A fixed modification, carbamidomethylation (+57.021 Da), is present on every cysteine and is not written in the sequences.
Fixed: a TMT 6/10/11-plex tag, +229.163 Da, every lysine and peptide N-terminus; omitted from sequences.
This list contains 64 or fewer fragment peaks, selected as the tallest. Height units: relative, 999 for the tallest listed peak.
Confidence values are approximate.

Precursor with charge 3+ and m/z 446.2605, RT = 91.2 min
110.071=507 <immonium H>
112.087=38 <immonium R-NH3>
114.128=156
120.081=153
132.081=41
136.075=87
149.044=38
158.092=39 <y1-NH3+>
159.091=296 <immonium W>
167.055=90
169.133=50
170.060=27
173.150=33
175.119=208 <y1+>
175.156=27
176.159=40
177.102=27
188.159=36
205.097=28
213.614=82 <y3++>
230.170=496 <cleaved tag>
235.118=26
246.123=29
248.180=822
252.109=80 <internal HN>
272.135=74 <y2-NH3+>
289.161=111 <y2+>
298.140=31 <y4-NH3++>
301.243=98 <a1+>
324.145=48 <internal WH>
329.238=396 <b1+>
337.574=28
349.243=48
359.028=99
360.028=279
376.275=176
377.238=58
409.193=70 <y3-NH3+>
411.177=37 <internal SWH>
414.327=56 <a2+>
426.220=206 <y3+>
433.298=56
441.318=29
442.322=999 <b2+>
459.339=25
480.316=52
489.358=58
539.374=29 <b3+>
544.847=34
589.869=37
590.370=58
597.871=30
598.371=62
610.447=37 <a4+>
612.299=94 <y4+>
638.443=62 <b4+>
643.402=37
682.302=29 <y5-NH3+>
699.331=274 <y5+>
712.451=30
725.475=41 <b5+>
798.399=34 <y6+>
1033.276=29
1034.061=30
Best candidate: VLPVSWHNR
Match confidence: confident
Modified residues: only the fixed ones
Calculated monoisotopic mass: 1335.7614 Da
Bonds covered: 8 of 8
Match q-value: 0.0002
Organism: Mus musculus

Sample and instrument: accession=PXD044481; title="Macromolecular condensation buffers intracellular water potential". Taxon: Mus musculus. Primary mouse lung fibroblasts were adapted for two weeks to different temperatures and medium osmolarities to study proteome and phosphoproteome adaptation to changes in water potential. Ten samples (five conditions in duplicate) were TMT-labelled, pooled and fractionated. Conditions of this sample: material: primary lung fibroblasts; tmt channels: control, hypoosmotic, hyperosmotic, low temperature, high temperature (duplicates) mixed in one run. Cleavage enzyme: trypsin. Note that the data were acquired on Q Exactive with HCD fragmentation.